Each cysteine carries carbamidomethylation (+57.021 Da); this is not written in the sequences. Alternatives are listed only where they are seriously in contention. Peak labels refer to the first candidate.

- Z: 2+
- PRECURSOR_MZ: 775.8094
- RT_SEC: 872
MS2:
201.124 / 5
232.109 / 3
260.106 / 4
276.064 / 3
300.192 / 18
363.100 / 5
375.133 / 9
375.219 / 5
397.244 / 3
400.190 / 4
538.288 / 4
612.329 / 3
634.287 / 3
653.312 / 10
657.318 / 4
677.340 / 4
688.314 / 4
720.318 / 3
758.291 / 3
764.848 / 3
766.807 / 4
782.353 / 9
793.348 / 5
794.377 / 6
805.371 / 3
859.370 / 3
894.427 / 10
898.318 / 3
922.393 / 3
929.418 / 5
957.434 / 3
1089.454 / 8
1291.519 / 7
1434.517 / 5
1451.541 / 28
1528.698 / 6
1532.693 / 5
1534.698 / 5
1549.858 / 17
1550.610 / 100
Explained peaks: y3 = 375.22 | y4 = 538.29 | y5 = 653.31 | y6 = 782.35 | y7 = 929.42 | y8 = 1089.45 | y10 = 1291.52 | y11 = 1451.54 | b2 = 260.11 | b3 = 375.13 | y11-NH3 = 1434.52 | a2 = 232.11 | prec-H2O^2 = 766.81 | prec = 1550.61
Sequence: VCDSCFEDYDLK
Chance of being right: 99%
Runners-up: none close
Modifications: only the fixed ones
Theoretical neutral mass: 1549.6065 Da
Error: -1.4 ppm
Cleavages seen: 9 of 11
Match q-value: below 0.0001
Taxon: Saccharomyces cerevisiae
Observed mass: 1549.604 Da

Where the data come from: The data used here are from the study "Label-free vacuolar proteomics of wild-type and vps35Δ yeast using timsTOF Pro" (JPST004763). The sample was obtained from Saccharomyces cerevisiae. Experimental condition: strain: BY4741; material: isolated vacuoles; genotype: vps35 deletion; time: stationary phase. Digest: trypsin. The instrument was timsTOF Pro.